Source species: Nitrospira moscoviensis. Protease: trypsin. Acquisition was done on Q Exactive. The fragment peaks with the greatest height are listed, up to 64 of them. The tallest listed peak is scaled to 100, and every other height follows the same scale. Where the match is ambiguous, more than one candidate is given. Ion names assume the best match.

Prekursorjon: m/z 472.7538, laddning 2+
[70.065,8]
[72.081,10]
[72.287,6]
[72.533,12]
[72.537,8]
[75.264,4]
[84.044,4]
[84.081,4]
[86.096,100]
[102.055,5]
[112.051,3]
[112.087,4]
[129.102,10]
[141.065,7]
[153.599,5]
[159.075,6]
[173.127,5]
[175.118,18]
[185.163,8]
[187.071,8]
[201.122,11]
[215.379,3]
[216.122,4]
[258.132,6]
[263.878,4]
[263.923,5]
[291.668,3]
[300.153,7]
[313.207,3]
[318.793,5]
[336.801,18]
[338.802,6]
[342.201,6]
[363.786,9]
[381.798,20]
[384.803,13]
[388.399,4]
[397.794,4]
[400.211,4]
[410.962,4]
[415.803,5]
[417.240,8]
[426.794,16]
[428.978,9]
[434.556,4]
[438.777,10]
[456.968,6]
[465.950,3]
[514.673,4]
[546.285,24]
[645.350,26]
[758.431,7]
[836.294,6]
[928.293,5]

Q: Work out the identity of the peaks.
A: y1 = 175.118 | y3 = 417.240 | y4 = 546.285 | y5 = 645.350 | y6 = 758.431 | b2 = 187.071 | b3 = 300.153 | y3-NH3 = 400.211 | a2 = 159.075 | internal IVE = 342.201 | imm. V = 72.081 | imm. E-H2O = 84.044 | imm. L/I = 86.096 | imm. E = 102.055 | imm. R-NH3 = 112.087

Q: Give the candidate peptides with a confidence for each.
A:
1. ADIVELER (confidence 0.99)

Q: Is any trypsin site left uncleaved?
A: No missed sites.

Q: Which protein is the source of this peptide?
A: histidine kinase (NITMOv2_4540, A0A0K2GJ87), residues 89 to 96.